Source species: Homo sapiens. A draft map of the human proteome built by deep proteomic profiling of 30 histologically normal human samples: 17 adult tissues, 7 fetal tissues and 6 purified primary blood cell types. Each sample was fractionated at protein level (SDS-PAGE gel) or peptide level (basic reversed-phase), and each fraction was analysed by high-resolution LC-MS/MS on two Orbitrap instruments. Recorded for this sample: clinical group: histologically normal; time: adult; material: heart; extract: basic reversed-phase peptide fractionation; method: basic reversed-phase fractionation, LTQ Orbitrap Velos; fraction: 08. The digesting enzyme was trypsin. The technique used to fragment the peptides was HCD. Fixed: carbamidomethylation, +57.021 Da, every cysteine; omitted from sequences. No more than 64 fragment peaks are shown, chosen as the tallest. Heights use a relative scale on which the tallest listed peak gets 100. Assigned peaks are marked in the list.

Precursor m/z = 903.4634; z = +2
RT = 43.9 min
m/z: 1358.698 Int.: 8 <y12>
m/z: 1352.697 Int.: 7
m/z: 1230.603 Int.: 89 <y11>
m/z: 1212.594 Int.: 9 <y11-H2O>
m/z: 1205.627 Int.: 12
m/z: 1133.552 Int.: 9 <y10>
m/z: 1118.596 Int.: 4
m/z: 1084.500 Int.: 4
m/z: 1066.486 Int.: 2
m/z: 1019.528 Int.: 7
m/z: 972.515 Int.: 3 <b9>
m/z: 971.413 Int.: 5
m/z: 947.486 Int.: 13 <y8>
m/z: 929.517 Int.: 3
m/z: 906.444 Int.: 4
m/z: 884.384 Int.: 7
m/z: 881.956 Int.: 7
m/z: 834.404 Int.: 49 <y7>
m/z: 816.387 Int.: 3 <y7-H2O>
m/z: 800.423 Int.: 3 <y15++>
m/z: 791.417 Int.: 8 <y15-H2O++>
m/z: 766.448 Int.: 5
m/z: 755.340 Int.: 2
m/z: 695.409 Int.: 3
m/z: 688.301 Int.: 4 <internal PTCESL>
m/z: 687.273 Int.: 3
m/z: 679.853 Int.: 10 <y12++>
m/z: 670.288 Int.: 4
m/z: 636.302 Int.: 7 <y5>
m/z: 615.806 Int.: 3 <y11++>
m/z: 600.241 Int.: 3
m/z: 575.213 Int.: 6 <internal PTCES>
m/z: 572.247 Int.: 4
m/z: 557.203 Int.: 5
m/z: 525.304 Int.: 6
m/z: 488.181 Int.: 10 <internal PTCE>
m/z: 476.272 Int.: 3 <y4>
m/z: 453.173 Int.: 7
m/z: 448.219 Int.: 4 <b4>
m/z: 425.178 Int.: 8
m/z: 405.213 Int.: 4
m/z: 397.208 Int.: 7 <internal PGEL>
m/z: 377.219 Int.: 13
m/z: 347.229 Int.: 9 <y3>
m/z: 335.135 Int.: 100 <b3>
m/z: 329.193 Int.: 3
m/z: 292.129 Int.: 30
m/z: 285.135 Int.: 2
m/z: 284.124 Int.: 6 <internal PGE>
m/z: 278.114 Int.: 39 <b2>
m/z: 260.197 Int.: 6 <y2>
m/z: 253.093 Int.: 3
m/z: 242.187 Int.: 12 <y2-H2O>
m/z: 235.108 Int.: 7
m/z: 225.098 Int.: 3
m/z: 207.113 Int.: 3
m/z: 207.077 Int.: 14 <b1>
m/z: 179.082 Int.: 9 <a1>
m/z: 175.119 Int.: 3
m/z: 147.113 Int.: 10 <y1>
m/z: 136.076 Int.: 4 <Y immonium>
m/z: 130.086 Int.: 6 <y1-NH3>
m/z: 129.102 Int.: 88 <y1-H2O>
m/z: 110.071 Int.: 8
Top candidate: [Carbamyl]-YAGLKPGELPTCESLK - high
PTMs: carbamylation on the N-terminus
Molecular formula: C79H128N20O26S
Calculated monoisotopic mass: 1804.9029 Da
Cleavages seen: 13 of 15
Residues the ladder does not order: G7-E8, P10-T11